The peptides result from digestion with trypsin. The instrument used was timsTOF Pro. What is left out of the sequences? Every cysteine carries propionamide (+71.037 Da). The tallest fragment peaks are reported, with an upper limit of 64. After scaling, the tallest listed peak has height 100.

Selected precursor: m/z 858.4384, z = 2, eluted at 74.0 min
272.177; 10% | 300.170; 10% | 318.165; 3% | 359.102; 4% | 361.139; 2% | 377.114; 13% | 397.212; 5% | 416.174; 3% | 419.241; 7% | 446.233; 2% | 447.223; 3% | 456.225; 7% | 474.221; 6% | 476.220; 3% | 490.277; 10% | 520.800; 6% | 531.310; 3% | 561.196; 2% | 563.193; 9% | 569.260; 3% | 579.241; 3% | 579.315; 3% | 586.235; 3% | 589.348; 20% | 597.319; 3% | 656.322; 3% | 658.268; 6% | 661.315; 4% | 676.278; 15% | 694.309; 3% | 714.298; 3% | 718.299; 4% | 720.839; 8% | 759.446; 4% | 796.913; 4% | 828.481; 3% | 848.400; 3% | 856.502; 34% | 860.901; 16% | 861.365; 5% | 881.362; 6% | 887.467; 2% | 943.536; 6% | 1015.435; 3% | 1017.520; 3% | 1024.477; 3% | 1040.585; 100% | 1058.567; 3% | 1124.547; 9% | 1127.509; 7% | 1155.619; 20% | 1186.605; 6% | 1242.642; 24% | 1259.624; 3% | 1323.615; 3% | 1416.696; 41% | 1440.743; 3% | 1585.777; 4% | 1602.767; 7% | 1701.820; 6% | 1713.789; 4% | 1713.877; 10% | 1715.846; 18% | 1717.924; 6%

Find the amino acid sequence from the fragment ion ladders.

Precursor (2+) at m/z 858.4384: neutral mass 1714.862 Da.

y series, C-terminal end first, starting from the mass of water plus a proton (19.018):
y2 272.177: +253.159 = a gap that may be P + R (this step gives no order)
y3 419.241: +147.064 = F
y4 490.277: +71.036 = A
y5 589.348: +99.071 = V
y7 759.446: +170.098 = a gap that may be A + V, or G + L/I (this step gives no order)
y8 856.502: +97.056 = P
y9 943.536: +87.034 = S
y10 1040.585: +97.049 = P
y11 1155.619: +115.034 = D
y12 1242.642: +87.023 = S
y13 1416.696: +174.054 = C(+71.04)
y14 1602.767: +186.071 = W
Delta (MH+ - last y): 113.10 = L/I

The b series goes from the N-terminus, and its starting value is a proton (1.007):
b2 300.170: +299.163 = a gap that may be L/I + W (this step gives no order)
b3 474.221: +174.051 = C(+71.04)
b5 676.278: +202.057 = a gap that may be D + S (this step gives no order)
b ion 1127.509: +451.231 = residues not identified by this step

Result: LWCSDPSP(170.098 Da)VAF(253.159 Da), incomplete where a mass is shown. Leu and Ile weigh the same, so both are written L.

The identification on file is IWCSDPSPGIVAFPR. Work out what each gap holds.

GI weighs 170.106, for the gap of 170.098.
PR weighs 253.154, for the gap of 253.159.
Its calculated mass is 1714.850 Da, and the precursor gives 1714.862.

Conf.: very strong
Annotation:
| m/z | ion |
|---|---|
| 1040.585 | y10 |
| 1416.696 | y13 |
| 856.502 | y8 |
| 1242.642 | y12 |
| 589.348 | y5 |
| 1155.619 | y11 |
| 676.278 | b5 |
| 377.114 | int. CSD |
| 300.170 | b2 |
| 272.177 | y2 |
| 490.277 | y4 |
| 563.193 | int. WCSD |
| 1602.767 | y14 |
| 419.241 | y3 |
| 1127.509 | b10 |
| 474.221 | b3 |
| 658.268 | b5-H2O |
| 943.536 | y9 |
| 520.800 | y10++ |
| 359.102 | int. CSD-H2O |
| 759.446 | y7 |
| 1585.777 | y14-NH3 |